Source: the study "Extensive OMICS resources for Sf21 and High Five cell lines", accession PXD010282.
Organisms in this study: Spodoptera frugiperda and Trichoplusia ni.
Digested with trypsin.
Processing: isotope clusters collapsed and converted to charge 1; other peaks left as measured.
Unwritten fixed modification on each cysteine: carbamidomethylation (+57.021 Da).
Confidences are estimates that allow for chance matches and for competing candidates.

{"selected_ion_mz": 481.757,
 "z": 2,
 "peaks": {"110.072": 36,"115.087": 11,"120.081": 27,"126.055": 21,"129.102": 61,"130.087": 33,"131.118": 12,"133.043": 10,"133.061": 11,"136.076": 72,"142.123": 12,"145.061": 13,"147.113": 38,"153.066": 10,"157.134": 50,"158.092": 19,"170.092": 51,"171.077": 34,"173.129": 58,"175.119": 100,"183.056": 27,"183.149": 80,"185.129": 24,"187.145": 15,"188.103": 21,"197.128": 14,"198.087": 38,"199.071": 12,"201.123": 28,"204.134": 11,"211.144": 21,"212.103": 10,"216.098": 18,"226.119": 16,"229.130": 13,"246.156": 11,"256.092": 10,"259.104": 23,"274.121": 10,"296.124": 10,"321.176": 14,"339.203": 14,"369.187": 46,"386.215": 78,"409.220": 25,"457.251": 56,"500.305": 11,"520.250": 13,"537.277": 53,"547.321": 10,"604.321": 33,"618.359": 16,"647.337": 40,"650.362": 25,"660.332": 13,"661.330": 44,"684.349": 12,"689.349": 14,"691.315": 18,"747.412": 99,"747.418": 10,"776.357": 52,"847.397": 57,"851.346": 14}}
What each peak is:
m/z 175.119: y1 +R
m/z 246.156: y2 +A
m/z 409.220: y3 +Y
m/z 537.277: y4 +Q
m/z 650.362: y5 +I
m/z 747.418: y6 +P
m/z 216.098: b2 +QS
m/z 158.092: y1-NH3
m/z 229.130: y2-NH3
m/z 520.250: y4-NH3
m/z 198.087: b2-H2O
m/z 199.071: b2-NH3
m/z 296.124: b3-NH3
m/z 188.103: a2
m/z 339.203: internal-PIQ
m/z 136.076: immonium Y
Shortlist: {"QSPIQYAR": "very high"}
PTMs: none
Elemental formula: C42H67N13O13
Theoretical neutral mass: 961.4981 Da
Intensity explained: 24%
Backbone bonds with an ion: 6 of 7
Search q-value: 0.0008
From protein: Trafficking protein particle complex subunit (LOC118269780, A0A2H1WZD2)
Location: 136-143
Precursor neutral mass: 961.499 Da